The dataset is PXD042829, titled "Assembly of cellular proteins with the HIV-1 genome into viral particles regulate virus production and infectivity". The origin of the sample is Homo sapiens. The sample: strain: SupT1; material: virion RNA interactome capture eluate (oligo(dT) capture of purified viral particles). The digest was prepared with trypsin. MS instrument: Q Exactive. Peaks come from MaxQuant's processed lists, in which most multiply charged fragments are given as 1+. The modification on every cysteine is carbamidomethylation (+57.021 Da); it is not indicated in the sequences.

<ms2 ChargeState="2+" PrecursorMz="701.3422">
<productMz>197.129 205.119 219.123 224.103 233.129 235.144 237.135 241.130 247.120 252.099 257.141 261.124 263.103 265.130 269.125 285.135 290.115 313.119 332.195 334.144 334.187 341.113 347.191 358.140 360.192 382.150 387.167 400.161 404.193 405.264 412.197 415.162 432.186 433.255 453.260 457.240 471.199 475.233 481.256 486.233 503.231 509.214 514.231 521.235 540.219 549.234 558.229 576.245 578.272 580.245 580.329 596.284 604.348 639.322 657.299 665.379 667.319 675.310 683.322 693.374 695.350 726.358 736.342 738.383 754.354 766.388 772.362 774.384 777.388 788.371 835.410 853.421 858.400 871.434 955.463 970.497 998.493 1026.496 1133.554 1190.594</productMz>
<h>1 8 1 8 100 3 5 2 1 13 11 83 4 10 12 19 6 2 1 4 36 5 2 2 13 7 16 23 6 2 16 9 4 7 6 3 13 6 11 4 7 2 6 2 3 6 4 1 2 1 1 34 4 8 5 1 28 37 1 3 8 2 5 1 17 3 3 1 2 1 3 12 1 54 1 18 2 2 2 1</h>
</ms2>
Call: GNPYVPVHFDASV
Confidence: firm, 99%
Molecular formula: C65H92N16O19 | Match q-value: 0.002 | Protein: Ribonuclease pancreatic (RNASE1, P61823) | Species: Bos taurus
Ion assignments: y2 205.12; a3 241.13; b3-17 252.10; b3 269.13; internal-PVH 334.19; internal-PYV 360.19; internal-HFD 400.16; a4 404.19; b4-17 415.16; b4 432.19; internal-VPVH 433.26; internal-HFDA 471.20; internal-PVHF 481.26; b5-17 514.23; internal-PVHFD 596.28; y6-18 657.30; internal-PVHFDA 667.32; y6 675.31; internal-PYVPVH 693.37; y7 774.38; y8-18 853.42; y8 871.43; y9 970.50; y10 1133.55